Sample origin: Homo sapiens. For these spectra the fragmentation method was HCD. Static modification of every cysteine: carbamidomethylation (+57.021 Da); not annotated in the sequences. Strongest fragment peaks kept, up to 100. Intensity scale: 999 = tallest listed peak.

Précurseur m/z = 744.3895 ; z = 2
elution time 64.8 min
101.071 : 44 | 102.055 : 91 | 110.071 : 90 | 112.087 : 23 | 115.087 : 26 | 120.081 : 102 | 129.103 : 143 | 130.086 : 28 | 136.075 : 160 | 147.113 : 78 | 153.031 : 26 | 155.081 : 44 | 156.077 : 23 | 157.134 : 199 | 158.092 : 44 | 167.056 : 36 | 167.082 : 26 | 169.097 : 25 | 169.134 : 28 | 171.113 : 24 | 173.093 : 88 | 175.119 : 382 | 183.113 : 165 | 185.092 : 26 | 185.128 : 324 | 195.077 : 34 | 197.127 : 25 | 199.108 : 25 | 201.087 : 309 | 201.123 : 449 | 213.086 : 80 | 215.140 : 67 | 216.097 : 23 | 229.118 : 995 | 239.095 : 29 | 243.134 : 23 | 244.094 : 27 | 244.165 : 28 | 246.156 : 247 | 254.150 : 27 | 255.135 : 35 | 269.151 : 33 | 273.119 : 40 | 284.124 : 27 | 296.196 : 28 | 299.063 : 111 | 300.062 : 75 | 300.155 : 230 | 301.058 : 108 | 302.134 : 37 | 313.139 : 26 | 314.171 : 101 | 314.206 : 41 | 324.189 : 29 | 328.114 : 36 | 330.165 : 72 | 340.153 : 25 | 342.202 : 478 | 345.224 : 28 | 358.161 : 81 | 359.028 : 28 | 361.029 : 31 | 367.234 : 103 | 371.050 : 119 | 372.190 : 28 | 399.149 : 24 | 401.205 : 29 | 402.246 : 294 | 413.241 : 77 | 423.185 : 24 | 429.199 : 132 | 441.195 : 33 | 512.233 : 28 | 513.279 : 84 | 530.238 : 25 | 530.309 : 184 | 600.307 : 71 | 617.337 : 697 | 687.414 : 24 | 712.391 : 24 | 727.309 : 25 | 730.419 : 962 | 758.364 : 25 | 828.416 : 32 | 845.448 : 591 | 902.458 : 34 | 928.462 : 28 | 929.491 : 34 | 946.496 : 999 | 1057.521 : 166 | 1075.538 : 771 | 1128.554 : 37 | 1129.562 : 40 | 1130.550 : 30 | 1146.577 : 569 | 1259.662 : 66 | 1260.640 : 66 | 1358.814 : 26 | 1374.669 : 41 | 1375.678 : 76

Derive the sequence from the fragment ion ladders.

With m/z 744.3895 and charge 2+, the precursor has a neutral mass of 1486.764 Da.

Series: y; read from: C-terminus; start: water plus a proton (19.018):
y1 175.119: +156.101 = R
y2 246.156: +71.037 = A
y3 345.224: +99.068 = V
y4 402.246: +57.022 = G
y5 530.309: +128.063 = Q
y6 617.337: +87.028 = S
y7 730.419: +113.082 = L/I
y8 845.448: +115.029 = D
y9 946.496: +101.048 = T
y10 1075.538: +129.042 = E
y11 1146.577: +71.039 = A
y12 1259.662: +113.085 = L/I
Step from the last y ion to MH+: 228.11 = a gap, perhaps D + L/I, or E + V, or M + P

The b ladder begins at 1.007 (a proton) and is read from the N-terminus:
b2 229.118: +228.111 = a gap, perhaps D + L/I, or E + V, or M + P
b3 342.202: +113.084 = L/I
b4 413.241: +71.039 = A
b? 758.364: +345.123 = a stretch of undetermined residues

These singly charged ions give only part of the sequence: [228.111]LAETDLSQGVAR. Read L as L or I.

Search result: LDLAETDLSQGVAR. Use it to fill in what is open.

Gap 228.111 -> LD (228.111)
The peptide's calculated mass is 1486.763 Da.

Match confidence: 0.99
Peak assignments: imm Q at 101.071; imm E at 102.055; imm R-NH3 at 112.087; LA-CO internal at 157.134; y1-NH3 at 158.092; VA internal at 171.113; AE-CO internal at 173.093; y1 at 175.119; LA internal at 185.128; AE internal at 201.087; a2 at 201.123; SQ internal at 216.097; b2 at 229.118; y2 at 246.156; SQG internal at 273.119; AET-H2O internal at 284.124; DLA internal at 300.155; AET internal at 302.134; LAE internal at 314.171; a3 at 314.206; b3-H2O at 324.189; TDL internal at 330.165; b3 at 342.202; y3 at 345.224; SQGV internal at 372.190; y4 at 402.246; b4 at 413.241; DLAE internal at 429.199; y5-NH3 at 513.279; y5 at 530.309; y6-NH3 at 600.307; y6 at 617.337; y7 at 730.419; b7 at 758.364; y8-NH3 at 828.416; y8 at 845.448; y9 at 946.496; y10-H2O at 1057.521; y10 at 1075.538; y11 at 1146.577; y12 at 1259.662